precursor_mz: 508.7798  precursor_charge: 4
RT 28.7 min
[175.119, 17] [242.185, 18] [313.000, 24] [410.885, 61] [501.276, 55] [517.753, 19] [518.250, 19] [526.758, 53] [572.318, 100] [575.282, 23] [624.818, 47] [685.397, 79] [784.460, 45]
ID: IKPSHSNSNSPVVLAQTPR
ID confidence: 0.90
Lower-ranked matches: none
Modified residues: none | Theoretical neutral mass: 2031.0861 Da | Precursor error: +1.9 ppm | Share of listed intensity explained: 85% | Bond coverage: 8 of 18 | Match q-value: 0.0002 | Protein: Kinesin-like protein KIF15-B (kif15-b, Q498L9) | Position in protein: 1130-1148 | Organism: Xenopus laevis | Measured neutral mass: 2031.090 Da
Peak assignments:
[175.119, 17] [y1] [242.185, 18] [b2] [313.000, 24] [?] [410.885, 61] [?] [501.276, 55] [y4] [517.753, 19] [b10-18^2] [518.250, 19] [b10-18^2+i] [526.758, 53] [b10^2] [572.318, 100] [y5] [575.282, 23] [b11^2] [624.818, 47] [b12^2] [685.397, 79] [y6] [784.460, 45] [y7]

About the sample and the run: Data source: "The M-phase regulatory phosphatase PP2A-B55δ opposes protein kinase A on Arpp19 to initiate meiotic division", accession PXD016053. organism=Xenopus laevis. Peptides were generated by digestion with trypsin. Tandem mass spectra were obtained on Q Exactive Plus.